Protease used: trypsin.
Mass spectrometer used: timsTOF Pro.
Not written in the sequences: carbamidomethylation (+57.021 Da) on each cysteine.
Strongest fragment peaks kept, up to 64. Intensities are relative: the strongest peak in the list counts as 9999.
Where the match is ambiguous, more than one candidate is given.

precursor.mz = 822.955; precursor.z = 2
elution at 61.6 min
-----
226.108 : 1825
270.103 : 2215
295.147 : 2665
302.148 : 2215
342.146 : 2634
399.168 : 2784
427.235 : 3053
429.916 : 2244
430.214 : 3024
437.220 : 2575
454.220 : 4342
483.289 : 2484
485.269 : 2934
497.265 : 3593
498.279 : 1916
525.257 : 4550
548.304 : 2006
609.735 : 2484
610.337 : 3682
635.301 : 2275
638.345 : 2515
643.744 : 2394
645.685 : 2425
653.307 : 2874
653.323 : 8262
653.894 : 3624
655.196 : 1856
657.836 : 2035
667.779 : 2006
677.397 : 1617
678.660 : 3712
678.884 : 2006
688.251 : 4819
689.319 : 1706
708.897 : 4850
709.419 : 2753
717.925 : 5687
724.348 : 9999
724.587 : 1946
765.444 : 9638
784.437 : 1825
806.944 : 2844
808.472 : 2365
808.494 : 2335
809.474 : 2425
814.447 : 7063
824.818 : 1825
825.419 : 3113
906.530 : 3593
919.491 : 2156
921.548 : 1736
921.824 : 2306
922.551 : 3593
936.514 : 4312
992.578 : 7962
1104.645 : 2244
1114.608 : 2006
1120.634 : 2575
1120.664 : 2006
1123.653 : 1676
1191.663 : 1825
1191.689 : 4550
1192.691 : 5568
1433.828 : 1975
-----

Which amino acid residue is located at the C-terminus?
Arginine (R).

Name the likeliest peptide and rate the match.
DPGALAQALVVQLGHR (very high)

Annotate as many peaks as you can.
270.103 b3 | 295.147 y2-NH3 | 454.220 b5 | 497.265 a6 | 525.257 b6 | 610.337 y5 | 635.301 b7-H2O | 653.323 b7 | 709.419 y6 | 724.348 b8 | 765.444 y15²⁺ | 808.472 y7 | 809.474 y7 isotope | 814.447 prec-NH3²⁺ | 919.491 b10-NH3 | 921.548 y8 | 936.514 b10 | 992.578 y9 | 1120.664 y10 | 1191.689 y11 | 1192.691 y11 isotope